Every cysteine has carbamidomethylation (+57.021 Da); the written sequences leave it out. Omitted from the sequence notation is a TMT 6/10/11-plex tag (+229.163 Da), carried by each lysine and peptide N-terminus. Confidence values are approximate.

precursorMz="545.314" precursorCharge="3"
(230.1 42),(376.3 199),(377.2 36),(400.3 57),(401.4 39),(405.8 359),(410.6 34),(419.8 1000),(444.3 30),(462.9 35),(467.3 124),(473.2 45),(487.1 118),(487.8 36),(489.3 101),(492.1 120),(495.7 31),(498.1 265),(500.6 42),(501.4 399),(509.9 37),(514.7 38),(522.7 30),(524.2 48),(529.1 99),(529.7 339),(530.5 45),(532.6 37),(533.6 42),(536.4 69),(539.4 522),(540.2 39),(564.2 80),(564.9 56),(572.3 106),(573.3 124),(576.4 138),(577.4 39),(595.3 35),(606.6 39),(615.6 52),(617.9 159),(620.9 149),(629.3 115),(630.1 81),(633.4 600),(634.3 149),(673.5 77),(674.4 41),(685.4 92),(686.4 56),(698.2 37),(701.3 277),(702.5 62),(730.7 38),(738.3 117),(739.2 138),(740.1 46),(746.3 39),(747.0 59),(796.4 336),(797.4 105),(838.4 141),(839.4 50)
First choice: TLQEHYGSLK
Confidence: 0.99
Formula: C68[13C]8H122N16[15N]2O21
Monoisotopic mass: 1632.9241 Da
Share of listed intensity explained: 62%
Protein match: Ornithine transcarbamylase, mitochondrial (Otc, P00481)
Protein positions: 178-187
Species: Rattus norvegicus
Residues the ladder does not order: T1-L2
Labelled peaks:
* 419.8 = b5 2+
* 633.4 = y4
* 539.4 = precursor-H2O 3+
* 501.4 = b6 2+
* 529.7 = b7 2+
* 796.4 = y5
* 701.3 = b4
* 376.3 = y1
* 620.9 = b9-H2O 2+
* 634.3 = y4 isotope
* 838.4 = b5
* 576.4 = y3
* 573.3 = b8 2+
* 467.3 = y6 2+
* 572.3 = b3
* 797.4 = y5 isotope
* 489.3 = y2
* 702.5 = b4 isotope
* 839.4 = b5 isotope
* 577.4 = y3 isotope
* 377.2 = y1 isotope
* 444.3 = b2

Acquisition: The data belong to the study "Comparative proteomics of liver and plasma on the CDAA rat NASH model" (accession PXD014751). The biological material was derived from Rattus norvegicus. The proteins had been digested by trypsin. Instrument: Orbitrap Fusion Lumos; fragmentation: CID. Low-resolution MS/MS; allow 0.5 m/z on fragment masses.